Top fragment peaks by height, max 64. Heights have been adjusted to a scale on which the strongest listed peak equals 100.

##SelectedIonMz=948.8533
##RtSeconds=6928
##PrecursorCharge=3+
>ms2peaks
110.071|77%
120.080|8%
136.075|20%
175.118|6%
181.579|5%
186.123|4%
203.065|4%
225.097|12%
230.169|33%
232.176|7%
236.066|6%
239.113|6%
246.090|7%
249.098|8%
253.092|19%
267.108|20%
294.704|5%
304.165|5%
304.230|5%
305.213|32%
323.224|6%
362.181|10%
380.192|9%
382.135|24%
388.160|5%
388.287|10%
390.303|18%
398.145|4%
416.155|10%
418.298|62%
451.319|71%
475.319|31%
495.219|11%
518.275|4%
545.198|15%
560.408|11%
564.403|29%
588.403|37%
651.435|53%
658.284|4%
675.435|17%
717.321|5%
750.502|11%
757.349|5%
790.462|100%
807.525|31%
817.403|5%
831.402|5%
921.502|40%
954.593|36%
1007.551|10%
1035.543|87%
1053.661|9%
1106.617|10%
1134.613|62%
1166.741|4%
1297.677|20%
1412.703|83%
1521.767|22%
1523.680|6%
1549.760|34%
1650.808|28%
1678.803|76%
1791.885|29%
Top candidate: [+304.2071]-LGLSDMNVYDHELVFGVSLK[+304.2071]
P(correct): 0.99
Other candidates: none
Mods: a TMTpro tag on the N-terminus and a TMTpro tag on K20; Monoisotopic mass: 2843.5388 Da; Error: -0.3 ppm; Intensity explained: 91%; Source protein: Bleomycin hydrolase (Blmh, Q8R016); Location: 336-355; Measured neutral mass: 2843.538 Da
Peak annotations: 110.071 is imm(H); 120.080 is imm(F); 136.075 is imm(Y); 203.065 is int(SD); 225.097 is int(DH-CO); 239.113 is int(HE-CO); 246.090 is int(MN); 249.098 is int(HE-H2O); 253.092 is int(DH); 267.108 is int(HE); 304.165 is int(VFG); 305.213 is whole tag; 362.181 is int(HEL-H2O); 380.192 is int(HEL); 382.135 is int(DHE); 390.303 is a1; 416.155 is int(YDH); 418.298 is b1; 451.319 is y1; 475.319 is b2; 495.219 is int(DHEL); 545.198 is int(YDHE); 560.408 is a3; 564.403 is y2; 588.403 is b3; 651.435 is y3; 675.435 is b4; 750.502 is y4; 790.462 is b5; 807.525 is y5; 921.502 is b6; 954.593 is y6; 1007.551 is a7; 1035.543 is b7; 1053.661 is y7; 1106.617 is a8; 1134.613 is b8; 1166.741 is y8; 1297.677 is b9; 1412.703 is b10; 1521.767 is a11; 1549.760 is b11; 1650.808 is a12; 1678.803 is b12; 1791.885 is b13

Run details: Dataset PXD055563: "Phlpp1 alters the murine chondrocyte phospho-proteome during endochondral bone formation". Source organism: Mus musculus. Protease: trypsin. Acquisition instrument: Orbitrap Fusion Lumos.